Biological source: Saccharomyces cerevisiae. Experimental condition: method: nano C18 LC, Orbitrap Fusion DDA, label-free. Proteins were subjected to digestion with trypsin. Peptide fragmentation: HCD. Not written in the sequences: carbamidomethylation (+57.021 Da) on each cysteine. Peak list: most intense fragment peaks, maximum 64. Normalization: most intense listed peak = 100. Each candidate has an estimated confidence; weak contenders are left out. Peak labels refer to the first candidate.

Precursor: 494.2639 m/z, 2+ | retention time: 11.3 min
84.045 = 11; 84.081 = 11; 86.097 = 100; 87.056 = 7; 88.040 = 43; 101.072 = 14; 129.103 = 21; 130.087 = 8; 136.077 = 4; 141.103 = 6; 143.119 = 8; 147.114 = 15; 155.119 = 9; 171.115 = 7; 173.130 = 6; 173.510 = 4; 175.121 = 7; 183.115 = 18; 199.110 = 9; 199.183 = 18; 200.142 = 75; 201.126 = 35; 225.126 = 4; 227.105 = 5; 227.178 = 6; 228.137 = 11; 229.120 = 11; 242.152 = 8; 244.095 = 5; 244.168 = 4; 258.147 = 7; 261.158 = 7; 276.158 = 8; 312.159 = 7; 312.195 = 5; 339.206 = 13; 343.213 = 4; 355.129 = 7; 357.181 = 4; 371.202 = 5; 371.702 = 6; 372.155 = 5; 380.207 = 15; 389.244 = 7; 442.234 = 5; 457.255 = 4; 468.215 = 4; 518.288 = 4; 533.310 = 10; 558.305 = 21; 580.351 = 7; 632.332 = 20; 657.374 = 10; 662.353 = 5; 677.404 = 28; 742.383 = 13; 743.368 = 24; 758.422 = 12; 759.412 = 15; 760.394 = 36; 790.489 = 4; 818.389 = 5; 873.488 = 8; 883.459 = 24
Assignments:
| m/z | ion |
|---|---|
| 147.114 | y1 +K |
| 276.158 | y2 +E |
| 389.244 | y3 +L |
| 518.288 | y4 +E |
| 632.332 | y5 +N |
| 760.394 | y6 +Q |
| 228.137 | b2 +NL |
| 129.103 | y1-H2O |
| 130.087 | y1-NH3 |
| 258.147 | y2-H2O |
| 742.383 | y6-H2O |
| 743.368 | y6-NH3 |
| 87.056 | a1 |
| 200.142 | a2 |
| 357.181 | NEL internal |
| 372.155 | QNE internal |
| 84.045 | immonium E-H2O |
| 84.081 | immonium K-NH3 |
| 86.097 | immonium L/I |
| 101.072 | immonium Q |
Shortlist: {"NLQNELEK": "very likely"}
PTMs: none | Molecular formula: C41H70N12O16 | Monoisotopic mass: 986.5033 Da | Precursor error: +10.1 ppm | Matched intensity: 47% | Bonds covered: 6 of 7 | Observed mass: 986.513 Da